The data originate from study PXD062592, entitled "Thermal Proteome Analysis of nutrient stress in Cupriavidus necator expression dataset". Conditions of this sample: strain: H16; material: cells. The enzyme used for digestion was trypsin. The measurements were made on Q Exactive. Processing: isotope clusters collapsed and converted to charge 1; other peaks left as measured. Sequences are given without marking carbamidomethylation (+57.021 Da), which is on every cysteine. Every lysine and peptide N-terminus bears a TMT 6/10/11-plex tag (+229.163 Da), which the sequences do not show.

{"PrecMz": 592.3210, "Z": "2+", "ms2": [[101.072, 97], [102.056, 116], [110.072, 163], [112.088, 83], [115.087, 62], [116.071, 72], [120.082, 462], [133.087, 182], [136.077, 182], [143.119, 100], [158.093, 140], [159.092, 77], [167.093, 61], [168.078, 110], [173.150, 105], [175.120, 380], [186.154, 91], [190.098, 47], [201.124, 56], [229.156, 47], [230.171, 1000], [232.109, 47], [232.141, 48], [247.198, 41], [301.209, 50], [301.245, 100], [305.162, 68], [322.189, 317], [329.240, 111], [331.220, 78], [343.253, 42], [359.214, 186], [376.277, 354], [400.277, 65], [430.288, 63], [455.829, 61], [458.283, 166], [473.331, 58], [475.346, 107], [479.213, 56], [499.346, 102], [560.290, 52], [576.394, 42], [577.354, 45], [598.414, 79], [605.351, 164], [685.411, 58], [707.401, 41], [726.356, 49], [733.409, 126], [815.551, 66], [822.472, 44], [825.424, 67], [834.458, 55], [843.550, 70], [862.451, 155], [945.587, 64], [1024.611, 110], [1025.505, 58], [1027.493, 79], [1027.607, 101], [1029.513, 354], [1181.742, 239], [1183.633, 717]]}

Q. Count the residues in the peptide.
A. Residues: 7.

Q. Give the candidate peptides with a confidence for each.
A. EVFQEFR
Chance of being right: 99%

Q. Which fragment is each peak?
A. 175.120 -> y1 | 322.189 -> y2 | 726.356 -> y5 | 825.424 -> y6 | 359.214 -> b1 | 458.283 -> b2 | 605.351 -> b3 | 733.409 -> b4 | 862.451 -> b5 | 158.093 -> y1-NH3 | 305.162 -> y2-NH3 | 331.220 -> a1 | 430.288 -> a2 | 577.354 -> a3 | 834.458 -> a5 | 1183.633 -> precursor | 101.072 -> Imm-Q | 102.056 -> Imm-E | 112.088 -> Imm-R-NH3 | 120.082 -> Imm-F | 230.171 -> cleaved tag

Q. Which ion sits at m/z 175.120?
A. The peak at m/z 175.120 is the ion y1, which here means the last residue (R), charge 1+.

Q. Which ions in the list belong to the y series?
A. y1, y2, y5 and y6.

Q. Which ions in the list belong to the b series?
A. b1, b2, b3, b4 and b5.

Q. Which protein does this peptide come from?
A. Intracellular poly(3-hydroxybutyrate) depolymerase (phaZ1, Q0KCI0), residues 318 to 324.